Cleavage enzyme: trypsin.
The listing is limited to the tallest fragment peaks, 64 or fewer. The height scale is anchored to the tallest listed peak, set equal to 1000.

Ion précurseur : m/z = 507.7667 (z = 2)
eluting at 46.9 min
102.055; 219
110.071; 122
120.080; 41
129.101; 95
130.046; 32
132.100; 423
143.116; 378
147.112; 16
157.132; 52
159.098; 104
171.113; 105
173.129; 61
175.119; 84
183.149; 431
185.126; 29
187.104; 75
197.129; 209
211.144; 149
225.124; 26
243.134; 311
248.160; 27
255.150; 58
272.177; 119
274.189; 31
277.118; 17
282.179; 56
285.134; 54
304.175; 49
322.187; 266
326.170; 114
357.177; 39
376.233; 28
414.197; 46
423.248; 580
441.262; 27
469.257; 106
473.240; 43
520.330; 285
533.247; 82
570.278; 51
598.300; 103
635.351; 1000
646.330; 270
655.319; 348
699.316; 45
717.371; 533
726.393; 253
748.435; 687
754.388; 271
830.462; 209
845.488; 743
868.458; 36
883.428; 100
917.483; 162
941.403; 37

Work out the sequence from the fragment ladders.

Precursor record: m/z 507.7667 | charge 2+ | neutral mass 1013.519 Da.

Reading from the N-terminal end, the b series starts at a proton (1.007):
b2 185.126: +184.119 = a gap (could be A + L/I, in either order)
b3 322.187: +137.061 = H
b4 469.257: +147.070 = F
b5 598.300: +129.043 = E
b6 655.319: +57.019 = G
b7 754.388: +99.069 = V
b8 883.428: +129.040 = E
From the last b ion to the whole peptide (MH+ - H2O): 113.09 = L/I

Combined: [184.119]HFEGVEL. These steps give only the mass of each gap. I and L are not distinguished.

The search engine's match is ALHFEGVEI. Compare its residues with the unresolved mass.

The gap of 184.119 is AL, calculated 184.121.
The whole peptide comes to 1013.518 Da, against 1013.519 measured.

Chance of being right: 0.99
Assigned peaks:
y1 132.100
b6 655.319
y2-H2O 243.134
b7 754.388
b3 322.187
a7 726.393
Imm-E 102.055
Imm-H 110.071
b4 469.257
b5 598.300
b8 883.428
a2 157.132
b3-H2O 304.175
Imm-F 120.080
b2 185.126
a4 441.262